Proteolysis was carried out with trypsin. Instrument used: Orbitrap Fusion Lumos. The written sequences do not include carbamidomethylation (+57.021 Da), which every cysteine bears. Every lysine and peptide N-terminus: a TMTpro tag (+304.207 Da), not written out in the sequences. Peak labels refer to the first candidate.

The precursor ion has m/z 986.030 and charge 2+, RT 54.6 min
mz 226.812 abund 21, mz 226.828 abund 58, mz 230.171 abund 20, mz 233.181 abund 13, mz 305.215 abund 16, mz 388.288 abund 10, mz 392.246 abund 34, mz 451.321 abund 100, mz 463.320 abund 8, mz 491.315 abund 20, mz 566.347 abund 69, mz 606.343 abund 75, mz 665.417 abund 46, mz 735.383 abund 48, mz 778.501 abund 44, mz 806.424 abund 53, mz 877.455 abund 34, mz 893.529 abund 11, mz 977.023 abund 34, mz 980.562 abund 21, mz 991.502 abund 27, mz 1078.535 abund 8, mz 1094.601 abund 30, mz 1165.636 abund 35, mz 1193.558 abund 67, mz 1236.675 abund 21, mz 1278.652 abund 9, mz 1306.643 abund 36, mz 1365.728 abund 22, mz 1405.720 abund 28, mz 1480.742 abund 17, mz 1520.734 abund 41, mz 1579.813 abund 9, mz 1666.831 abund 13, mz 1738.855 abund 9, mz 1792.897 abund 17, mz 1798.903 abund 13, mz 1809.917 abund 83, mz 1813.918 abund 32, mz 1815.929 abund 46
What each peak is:
mz,ion
451.321,y1
566.347,y2
665.417,y3
778.501,y4
893.529,y5
980.562,y6
1094.601,y7
1165.636,y8
1236.675,y9
1365.728,y10
1480.742,y11
1579.813,y12
392.246,b1
491.315,b2
606.343,b3
735.383,b4
806.424,b5
877.455,b6
991.502,b7
1078.535,b8
1193.558,b9
1306.643,b10
1405.720,b11
1520.734,b12
463.320,a2
1278.652,a10
977.023,parent-H2O++
305.215,cleaved tag
Proposed sequence: SVDEAANSDIVDK (very strong)
Modifications: only the fixed ones; Formula: C71[13C]14H141N17[15N]4O31; Bond coverage: 12 of 12; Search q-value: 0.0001; Neutral mass: 1970.045 Da